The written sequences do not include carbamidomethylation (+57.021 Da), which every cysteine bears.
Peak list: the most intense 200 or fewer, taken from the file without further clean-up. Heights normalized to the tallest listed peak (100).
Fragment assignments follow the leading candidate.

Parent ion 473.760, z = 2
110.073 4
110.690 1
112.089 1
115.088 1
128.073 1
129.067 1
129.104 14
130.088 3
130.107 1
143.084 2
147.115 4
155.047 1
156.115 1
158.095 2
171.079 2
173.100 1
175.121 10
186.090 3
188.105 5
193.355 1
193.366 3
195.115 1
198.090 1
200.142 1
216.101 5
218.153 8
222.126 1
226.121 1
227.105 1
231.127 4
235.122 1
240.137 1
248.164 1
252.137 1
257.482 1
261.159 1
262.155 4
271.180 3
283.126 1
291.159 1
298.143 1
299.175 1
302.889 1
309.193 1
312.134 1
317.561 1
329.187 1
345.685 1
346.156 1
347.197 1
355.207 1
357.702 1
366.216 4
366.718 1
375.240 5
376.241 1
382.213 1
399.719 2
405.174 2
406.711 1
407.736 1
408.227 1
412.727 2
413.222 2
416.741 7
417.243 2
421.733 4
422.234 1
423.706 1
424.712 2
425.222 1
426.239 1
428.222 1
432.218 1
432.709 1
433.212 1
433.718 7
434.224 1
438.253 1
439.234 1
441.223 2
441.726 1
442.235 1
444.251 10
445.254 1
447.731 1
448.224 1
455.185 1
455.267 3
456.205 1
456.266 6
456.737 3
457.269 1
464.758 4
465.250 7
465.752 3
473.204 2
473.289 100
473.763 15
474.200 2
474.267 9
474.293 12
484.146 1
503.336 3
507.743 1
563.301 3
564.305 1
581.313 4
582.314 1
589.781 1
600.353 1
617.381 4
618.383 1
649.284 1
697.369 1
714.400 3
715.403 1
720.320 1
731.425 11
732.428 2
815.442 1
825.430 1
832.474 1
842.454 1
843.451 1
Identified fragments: precursor²⁺ (473.763); y6 (731.425); y1 (175.121); precursor²⁺ isotope (474.267); y7²⁺ (416.741); precursor-NH3²⁺ (465.250); y3 (375.240); a2 (188.105); b2 (216.101); precursor-H2O²⁺ (464.758); y5 (617.381); y2 (262.155); y6²⁺ (366.216); y4 (503.336); y6-NH3 (714.400); precursor-NH3²⁺ isotope (465.752); y7²⁺ isotope (417.243); y6 isotope (732.428); y1-NH3 (158.095); y6-NH3²⁺ (357.702); y7 (832.474); y5²⁺ (309.193); y7-H2O²⁺ (407.736); y5-NH3 (600.353); b2-H2O (198.090); y5 isotope (618.383); y7-NH3²⁺ (408.227); R-NH3 immonium (112.089); y6²⁺ isotope (366.718); y6-NH3 isotope (715.403); y7-NH3 (815.442); y3 isotope (376.241); b3-H2O (312.134)
Peptide call: NTNNKISR (near certain)
Modifications: none | Share of listed intensity explained: 31% | Order not fixed by the main ion series: none

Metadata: Species of origin: Homo sapiens. Sample conditions: material: blood plasma; clinical group: obesity; extract: undepleted plasma digest. Enzymatic digestion was performed using trypsin. Tandem mass spectra were obtained by HCD.